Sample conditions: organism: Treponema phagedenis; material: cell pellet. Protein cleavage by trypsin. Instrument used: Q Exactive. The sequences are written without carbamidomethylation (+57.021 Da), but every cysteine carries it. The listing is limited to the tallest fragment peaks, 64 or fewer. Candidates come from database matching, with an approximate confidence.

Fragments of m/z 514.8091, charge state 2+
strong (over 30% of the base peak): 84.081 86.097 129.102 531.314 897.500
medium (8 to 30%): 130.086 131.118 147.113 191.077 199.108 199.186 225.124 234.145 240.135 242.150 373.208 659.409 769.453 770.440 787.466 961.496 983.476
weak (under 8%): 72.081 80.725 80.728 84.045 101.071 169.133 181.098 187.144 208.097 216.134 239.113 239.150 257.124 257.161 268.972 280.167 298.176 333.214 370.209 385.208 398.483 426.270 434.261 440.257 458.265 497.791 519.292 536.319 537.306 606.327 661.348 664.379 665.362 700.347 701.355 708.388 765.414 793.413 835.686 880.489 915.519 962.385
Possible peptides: {"IQQKPTVSK": "99%"}
Mods: none | Formula: C45H81N13O14 | Precursor error: +1.0 ppm | Source protein: DNA polymerase III subunit gamma/tau (dnaX, A0A0B7GUA2) | Position in protein: 573-581
Interpreted peaks:
y1 147.113
y2 234.145
y3 333.214
y4 434.261
y5 531.314
y6 659.409
y7 787.466
y8 915.519
y8 2+ 458.265
b2 242.150
b3 370.209
y1-H2O 129.102
y1-NH3 130.086
y2-H2O 216.134
y7-H2O 769.453
y7-NH3 770.440
b2-NH3 225.124
PT-H2O internal 181.098
PT internal 199.108
QQ internal 257.124
QK internal 257.161
PTV-H2O internal 280.167
PTV internal 298.176
PTVS internal 385.208
KPTV internal 426.270
immonium V 72.081
immonium Q-NH3 84.045
immonium K-NH3 84.081
immonium L/I 86.097
immonium Q 101.071